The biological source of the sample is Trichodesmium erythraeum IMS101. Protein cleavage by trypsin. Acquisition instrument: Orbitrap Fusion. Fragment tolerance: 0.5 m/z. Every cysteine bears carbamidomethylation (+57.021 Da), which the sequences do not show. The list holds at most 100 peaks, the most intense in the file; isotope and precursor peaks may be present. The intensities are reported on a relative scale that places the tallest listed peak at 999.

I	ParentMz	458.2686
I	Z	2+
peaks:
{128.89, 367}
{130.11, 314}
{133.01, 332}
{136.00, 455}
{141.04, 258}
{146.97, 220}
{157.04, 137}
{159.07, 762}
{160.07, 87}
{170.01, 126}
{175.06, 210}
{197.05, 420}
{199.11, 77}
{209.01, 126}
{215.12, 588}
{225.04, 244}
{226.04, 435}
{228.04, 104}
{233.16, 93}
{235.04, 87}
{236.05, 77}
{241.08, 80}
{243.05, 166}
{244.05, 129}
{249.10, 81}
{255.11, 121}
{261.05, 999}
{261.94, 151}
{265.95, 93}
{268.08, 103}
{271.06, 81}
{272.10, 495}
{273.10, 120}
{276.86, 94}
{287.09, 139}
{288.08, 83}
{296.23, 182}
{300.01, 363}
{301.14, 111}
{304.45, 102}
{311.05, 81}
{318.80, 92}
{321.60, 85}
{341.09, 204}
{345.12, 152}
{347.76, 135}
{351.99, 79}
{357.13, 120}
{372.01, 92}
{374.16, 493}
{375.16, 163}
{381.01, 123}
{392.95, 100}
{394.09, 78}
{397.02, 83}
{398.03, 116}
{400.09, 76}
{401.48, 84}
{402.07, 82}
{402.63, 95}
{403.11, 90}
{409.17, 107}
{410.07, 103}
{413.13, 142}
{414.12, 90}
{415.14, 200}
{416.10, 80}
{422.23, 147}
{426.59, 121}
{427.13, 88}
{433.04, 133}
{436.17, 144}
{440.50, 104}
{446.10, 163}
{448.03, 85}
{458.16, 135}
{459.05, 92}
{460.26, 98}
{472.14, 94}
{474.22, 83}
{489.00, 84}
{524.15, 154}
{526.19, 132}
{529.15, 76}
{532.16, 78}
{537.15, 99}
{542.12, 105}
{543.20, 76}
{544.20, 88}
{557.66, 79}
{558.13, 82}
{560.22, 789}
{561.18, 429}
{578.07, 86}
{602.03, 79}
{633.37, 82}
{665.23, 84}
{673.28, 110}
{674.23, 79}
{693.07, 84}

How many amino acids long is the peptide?
7 residues.

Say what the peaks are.
146.97 y1; 261.05 y2; 374.16 y3; 560.22 y4; 673.28 y5; 243.05 b2; 542.12 b4; 357.13 y3-NH3; 225.04 b2-H2O; 215.12 a2; 159.07 immonium W; 375.16 y3 iso1

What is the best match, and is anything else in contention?
ELIWLNK
Certainty: 0.99

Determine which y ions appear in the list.
y1, y2, y3, y4 and y5.

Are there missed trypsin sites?
No.